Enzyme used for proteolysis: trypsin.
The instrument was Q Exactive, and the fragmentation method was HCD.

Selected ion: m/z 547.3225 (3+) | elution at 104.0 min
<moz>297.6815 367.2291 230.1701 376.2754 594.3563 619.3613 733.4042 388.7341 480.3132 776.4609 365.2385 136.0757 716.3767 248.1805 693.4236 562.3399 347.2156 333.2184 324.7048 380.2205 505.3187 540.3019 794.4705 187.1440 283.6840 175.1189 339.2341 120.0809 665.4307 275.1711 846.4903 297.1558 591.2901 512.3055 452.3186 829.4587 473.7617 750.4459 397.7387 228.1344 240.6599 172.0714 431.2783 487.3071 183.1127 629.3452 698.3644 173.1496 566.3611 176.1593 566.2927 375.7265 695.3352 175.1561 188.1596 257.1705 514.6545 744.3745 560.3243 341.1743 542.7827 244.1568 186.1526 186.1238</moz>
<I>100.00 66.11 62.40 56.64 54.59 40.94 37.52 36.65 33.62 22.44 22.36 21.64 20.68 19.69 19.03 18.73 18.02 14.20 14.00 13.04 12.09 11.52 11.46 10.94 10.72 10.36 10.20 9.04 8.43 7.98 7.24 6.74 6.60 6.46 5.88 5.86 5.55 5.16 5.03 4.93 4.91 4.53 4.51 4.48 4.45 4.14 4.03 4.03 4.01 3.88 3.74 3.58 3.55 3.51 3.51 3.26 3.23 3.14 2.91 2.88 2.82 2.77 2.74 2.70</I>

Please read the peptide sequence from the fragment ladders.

The precursor sits at m/z 547.3225 with charge 3+, so the neutral mass is 1638.946 Da.

y series, read from the C-terminus, starting from water plus a proton (19.018):
y1 376.2754: +357.2576 = K(+229.16)
y2 505.3187: +129.0433 = E
y3 562.3399: +57.0212 = G
y4 619.3613: +57.0214 = G
y5 733.4042: +114.0429 = N
y6 846.4903: +113.0861 = L/I
Between the last y ion and the whole peptide (MH+): 793.46 = a gap that this step does not resolve

b series (read from the N-terminus; start 1.007, a proton):
b1 367.2291: +366.2218 = H with the terminal +229.16
b2 480.3132: +113.0841 = L/I
b3 594.3563: +114.0431 = N
b4 693.4236: +99.0673 = V
b5 794.4705: +101.0469 = T

The matched peptide reads (+229.16)-HINVTINGGEK(+229.16) and has a calculated mass of 1638.946 Da. Note that the steps do not separate L from I.

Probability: 0.99
Peak identities: internal NG = 172.0714, internal IN = 228.1344, cleaved tag = 230.1701, b2++ = 240.6599, y2-H2O++ = 244.1568, b3++ = 297.6815, a1 = 339.2341, b4++ = 347.2156, b1 = 367.2291, y1 = 376.2754, b5-H2O++ = 388.7341, b5++ = 397.7387, a2 = 452.3186, b2 = 480.3132, y2-H2O = 487.3071, y2 = 505.3187, y3 = 562.3399, a3 = 566.3611, b3 = 594.3563, y4 = 619.3613, a4 = 665.4307, b4 = 693.4236, y5-NH3 = 716.3767, y5 = 733.4042, b5-H2O = 776.4609, b5 = 794.4705, y6-NH3 = 829.4587, y6 = 846.4903